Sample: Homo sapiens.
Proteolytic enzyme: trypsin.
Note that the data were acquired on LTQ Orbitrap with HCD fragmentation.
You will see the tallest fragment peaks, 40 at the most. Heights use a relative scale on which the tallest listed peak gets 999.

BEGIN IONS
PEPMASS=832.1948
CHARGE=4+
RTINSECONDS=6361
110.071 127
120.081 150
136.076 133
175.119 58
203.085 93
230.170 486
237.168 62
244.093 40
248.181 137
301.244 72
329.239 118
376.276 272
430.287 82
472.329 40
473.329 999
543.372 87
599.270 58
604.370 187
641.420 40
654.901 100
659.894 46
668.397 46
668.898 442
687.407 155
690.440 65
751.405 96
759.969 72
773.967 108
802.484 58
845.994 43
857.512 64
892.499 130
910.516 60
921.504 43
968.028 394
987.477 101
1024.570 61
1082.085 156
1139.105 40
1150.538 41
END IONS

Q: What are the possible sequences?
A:
* (+229.16)-VTLFSDSK(+229.16)PLGSEDIDNQGLM(+15.99)MPK(+229.16) | confident

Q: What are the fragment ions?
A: [(120.081, "F immonium"), (230.170, "cleaved tag"), (237.168, "y2 2+"), (301.244, "a1"), (329.239, "b1"), (376.276, "y1"), (430.287, "b2"), (473.329, "y2"), (543.372, "b3"), (599.270, "int PLGSED"), (604.370, "y3"), (659.894, "b8-H2O 2+"), (668.898, "b8 2+"), (687.407, "y4-CH4SO"), (690.440, "b4"), (751.405, "y4"), (773.967, "b10 2+"), (802.484, "b11 2+"), (845.994, "b12 2+"), (857.512, "y6-CH4SO"), (892.499, "b6"), (910.516, "b13 2+"), (921.504, "y6"), (968.028, "b14 2+"), (1024.570, "b15 2+"), (1082.085, "b16 2+"), (1139.105, "b17 2+")]